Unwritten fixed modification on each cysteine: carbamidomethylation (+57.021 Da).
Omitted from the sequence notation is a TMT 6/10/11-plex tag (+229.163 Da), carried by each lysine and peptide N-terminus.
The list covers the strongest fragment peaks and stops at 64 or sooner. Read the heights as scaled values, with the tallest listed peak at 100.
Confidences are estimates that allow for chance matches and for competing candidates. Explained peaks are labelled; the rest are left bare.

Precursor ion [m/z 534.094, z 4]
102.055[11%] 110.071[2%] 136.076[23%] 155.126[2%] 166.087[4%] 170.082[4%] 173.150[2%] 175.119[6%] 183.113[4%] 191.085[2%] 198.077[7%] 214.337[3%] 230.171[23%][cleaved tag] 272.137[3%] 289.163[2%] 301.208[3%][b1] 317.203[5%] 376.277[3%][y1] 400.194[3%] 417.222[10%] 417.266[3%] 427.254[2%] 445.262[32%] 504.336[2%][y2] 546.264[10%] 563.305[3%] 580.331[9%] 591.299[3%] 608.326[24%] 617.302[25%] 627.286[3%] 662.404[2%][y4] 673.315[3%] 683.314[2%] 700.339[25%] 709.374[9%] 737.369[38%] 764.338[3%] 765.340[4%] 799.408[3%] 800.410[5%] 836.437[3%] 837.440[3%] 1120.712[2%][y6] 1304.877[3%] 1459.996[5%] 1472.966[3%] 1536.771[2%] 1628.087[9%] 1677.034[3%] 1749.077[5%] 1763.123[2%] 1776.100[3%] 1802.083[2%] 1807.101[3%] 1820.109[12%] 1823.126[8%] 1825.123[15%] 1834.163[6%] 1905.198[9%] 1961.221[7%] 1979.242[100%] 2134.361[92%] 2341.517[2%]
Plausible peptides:
1. AAGAGKVTKSAQK | 0.90
Theoretical neutral mass: 2132.3453 Da
Cleavages seen: 5 of 12
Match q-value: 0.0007
Measured neutral mass: 2132.347 Da
Order not fixed by the main ion series: A2-V7, T8-K9, S10-A11

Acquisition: This sample is of Homo sapiens origin. Sample details: strain: iPSC line with NKX2-1 GFP and SFTPC tdTomato reporters; material: iPSC-derived alveolar epithelial type 2 cells; genotype: doxycycline-inducible KRAS G12D in AAVS1; extract: whole proteome; tmt mix: doxycycline vs vehicle. The protease used was trypsin. The measurements were made on Q Exactive HF-X. The software merged each recognised isotope cluster into one peak at charge 1.